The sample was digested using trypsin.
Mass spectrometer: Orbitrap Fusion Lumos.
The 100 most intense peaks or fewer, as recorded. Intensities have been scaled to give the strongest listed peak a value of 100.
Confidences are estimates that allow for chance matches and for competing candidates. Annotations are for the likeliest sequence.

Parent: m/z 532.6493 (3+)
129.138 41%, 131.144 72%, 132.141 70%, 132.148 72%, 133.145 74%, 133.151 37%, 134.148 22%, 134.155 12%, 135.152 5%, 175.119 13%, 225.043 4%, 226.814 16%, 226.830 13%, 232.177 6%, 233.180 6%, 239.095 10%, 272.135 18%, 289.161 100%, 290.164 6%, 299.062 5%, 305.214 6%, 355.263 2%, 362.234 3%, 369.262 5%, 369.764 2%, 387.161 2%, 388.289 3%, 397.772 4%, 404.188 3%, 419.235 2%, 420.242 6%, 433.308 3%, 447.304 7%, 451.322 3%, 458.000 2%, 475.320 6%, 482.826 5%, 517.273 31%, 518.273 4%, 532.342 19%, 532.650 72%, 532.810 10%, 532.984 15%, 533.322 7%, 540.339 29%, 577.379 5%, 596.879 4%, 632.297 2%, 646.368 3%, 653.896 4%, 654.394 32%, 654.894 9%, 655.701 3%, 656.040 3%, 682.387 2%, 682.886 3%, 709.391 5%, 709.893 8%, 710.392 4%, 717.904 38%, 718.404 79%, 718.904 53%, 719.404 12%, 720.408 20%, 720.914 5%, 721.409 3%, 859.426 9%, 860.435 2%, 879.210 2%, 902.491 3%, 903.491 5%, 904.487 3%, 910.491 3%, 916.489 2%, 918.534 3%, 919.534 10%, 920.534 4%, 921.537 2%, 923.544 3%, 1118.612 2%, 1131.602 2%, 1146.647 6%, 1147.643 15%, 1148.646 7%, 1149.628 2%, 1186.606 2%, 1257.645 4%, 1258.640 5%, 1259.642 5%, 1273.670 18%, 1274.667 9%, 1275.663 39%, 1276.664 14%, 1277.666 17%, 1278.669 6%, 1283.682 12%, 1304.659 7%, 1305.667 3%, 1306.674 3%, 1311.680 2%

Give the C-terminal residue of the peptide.
It is arginine (R).

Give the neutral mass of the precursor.
1594.926 Da, obtained as 3 × (m/z − 1.00728).

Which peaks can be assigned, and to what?
289.16 -> y(2); 133.15 -> reporter; 132.15 -> reporter; 131.14 -> reporter; 532.65 -> precursor^3; 132.14 -> reporter; 129.14 -> reporter; 133.15 -> reporter; 654.39 -> b(7)^2; 517.27 -> y(4); 540.34 -> b(5)^2; 134.15 -> reporter; 272.14 -> y(2)-NH3; 532.98 -> precursor^3 13C; 175.12 -> y(1); 134.16 -> reporter; 859.43 -> y(8); 654.89 -> b(7)^2 13C; 447.30 -> b(3)^2; 533.32 -> precursor^3 13C2; 290.16 -> y(2) 13C; 305.21 -> whole tag; 482.83 -> b(4)^2; 369.26 -> b(1)^2; 135.15 -> reporter; 518.27 -> y(4) 13C; 397.77 -> b(2)^2; 596.88 -> b(6)^2; 404.19 -> y(3); 632.30 -> y(5); 860.44 -> y(8) 13C; 369.76 -> b(1)^2 13C; 387.16 -> y(3)-NH3

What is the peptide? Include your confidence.
(tmtpro)-K(tmtpro)GVADLDNR
P(correct): 0.99

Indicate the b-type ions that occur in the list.
b1, b2, b3, b4, b5, b6 and b7.

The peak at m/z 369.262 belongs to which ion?
Ion: b(1)^2. m/z: 369.262. Corresponds to the first residue (K), charge 2+.

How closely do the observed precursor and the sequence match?
Calculation gives m/z 532.6502, hence an error of -1.7 ppm.

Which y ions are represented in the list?
y1, y2, y3, y4, y5 and y8.